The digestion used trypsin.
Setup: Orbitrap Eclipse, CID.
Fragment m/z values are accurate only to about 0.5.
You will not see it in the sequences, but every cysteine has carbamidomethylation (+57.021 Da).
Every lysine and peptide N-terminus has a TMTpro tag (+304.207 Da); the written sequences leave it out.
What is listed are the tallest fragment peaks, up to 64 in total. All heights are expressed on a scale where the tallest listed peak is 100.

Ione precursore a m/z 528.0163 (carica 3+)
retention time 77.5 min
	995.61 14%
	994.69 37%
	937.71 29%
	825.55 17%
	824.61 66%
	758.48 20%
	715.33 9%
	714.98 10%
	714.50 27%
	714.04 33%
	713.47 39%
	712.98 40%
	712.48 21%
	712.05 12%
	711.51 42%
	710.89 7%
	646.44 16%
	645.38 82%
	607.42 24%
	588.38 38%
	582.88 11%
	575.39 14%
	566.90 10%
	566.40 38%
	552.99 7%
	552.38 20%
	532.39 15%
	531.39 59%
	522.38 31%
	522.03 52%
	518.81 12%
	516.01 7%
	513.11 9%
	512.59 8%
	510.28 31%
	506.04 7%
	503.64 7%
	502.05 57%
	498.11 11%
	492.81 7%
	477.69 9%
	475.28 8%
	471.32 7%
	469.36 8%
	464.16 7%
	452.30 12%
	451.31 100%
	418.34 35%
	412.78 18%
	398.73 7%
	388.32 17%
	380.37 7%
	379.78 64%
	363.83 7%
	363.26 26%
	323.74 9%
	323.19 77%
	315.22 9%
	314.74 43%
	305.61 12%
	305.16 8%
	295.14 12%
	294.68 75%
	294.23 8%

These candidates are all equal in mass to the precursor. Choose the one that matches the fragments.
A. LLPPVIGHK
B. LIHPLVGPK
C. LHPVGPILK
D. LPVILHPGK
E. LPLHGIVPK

Option: A; peptide: LLPPVIGHK.

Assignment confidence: 0.99
Matched peaks:
m/z 451.31: y1+
m/z 588.38: y2+
m/z 294.68: y2++
m/z 645.38: y3+
m/z 323.19: y3++
m/z 758.48: y4+
m/z 379.78: y4++
m/z 477.69: y6++
m/z 582.88: y8++
m/z 418.34: b1+
m/z 531.39: b2+
m/z 363.26: b4++
m/z 824.61: b5+
m/z 412.78: b5++
m/z 937.71: b6+
m/z 994.69: b7+
m/z 498.11: b7++
m/z 566.40: b8++
m/z 522.03: prec-H2O+++
m/z 452.30: y1+ isotope
m/z 532.39: b2+ isotope
m/z 646.44: y3+ isotope
m/z 825.55: b5+ isotope
m/z 995.61: b7+ isotope